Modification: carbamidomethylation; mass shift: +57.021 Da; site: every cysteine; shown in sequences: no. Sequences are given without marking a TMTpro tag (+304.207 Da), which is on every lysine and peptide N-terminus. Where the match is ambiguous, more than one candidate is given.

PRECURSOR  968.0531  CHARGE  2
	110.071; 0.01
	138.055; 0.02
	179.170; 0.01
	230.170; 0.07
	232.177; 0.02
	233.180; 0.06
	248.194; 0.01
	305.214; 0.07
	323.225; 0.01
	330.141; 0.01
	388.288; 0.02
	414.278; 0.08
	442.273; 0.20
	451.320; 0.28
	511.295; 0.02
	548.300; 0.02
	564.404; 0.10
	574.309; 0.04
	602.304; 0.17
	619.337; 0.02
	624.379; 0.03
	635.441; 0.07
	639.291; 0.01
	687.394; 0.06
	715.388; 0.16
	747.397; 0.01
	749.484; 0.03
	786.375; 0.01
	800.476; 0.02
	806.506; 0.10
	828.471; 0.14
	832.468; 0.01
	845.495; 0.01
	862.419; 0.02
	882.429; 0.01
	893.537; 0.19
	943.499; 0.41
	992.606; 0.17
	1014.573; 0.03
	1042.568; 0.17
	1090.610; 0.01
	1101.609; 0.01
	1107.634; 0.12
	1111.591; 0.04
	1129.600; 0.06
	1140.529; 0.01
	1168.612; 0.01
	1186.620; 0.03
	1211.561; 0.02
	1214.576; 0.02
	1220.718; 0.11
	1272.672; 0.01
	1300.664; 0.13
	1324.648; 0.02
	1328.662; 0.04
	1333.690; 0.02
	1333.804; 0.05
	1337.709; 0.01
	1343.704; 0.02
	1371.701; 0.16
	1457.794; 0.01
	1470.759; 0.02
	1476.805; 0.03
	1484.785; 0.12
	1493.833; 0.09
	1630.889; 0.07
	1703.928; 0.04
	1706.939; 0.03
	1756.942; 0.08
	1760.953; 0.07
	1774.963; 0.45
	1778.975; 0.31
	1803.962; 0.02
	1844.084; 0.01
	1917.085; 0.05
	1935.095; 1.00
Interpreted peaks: 451.320 [y1 +K], 564.404 [y2 +I], 635.441 [y3 +A], 749.484 [y4 +N], 806.506 [y5 +G], 893.537 [y6 +S], 992.606 [y7 +V], 1107.634 [y8 +D], 1220.718 [y9 +L], 1333.804 [y10 +I], 1493.833 [y11 +C], 442.273 [b1 +H], 602.304 [b2 +C], 715.388 [b3 +I], 828.471 [b4 +L], 943.499 [b5 +D], 1042.568 [b6 +V], 1129.600 [b7 +S], 1186.620 [b8 +G], 1300.664 [b9 +N], 1371.701 [b10 +A], 1484.785 [b11 +I], 1090.610 [y8-NH3], 1476.805 [y11-NH3], 1111.591 [b7-H2O], 1168.612 [b8-H2O], 414.278 [a1], 574.309 [a2], 687.394 [a3], 800.476 [a4], 1014.573 [a6], 1101.609 [a7], 1272.672 [a9], 1343.704 [a10], 1935.095 [p], 330.141 [internal SGNA], 110.071 [imm H], 305.214 [whole tag]
Rank 1: HCILDVSGNAIK, probability 99%
Monoisotopic mass: 1934.0905 Da
Error: +0.6 ppm
Matched intensity: 73%
Backbone bonds with an ion: 11 of 11
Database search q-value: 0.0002
Neutral mass: 1934.092 Da

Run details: The sample was taken from Rattus norvegicus. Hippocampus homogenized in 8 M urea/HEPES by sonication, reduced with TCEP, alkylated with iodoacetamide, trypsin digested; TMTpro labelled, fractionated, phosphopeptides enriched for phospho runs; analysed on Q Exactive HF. Conditions of this sample: material: hippocampus; time: aged (70 weeks old at start); tmt mix: ethanol gavage and water gavage rats; fraction: 9. The digestion used trypsin. The mass spectrometer was Q Exactive HF.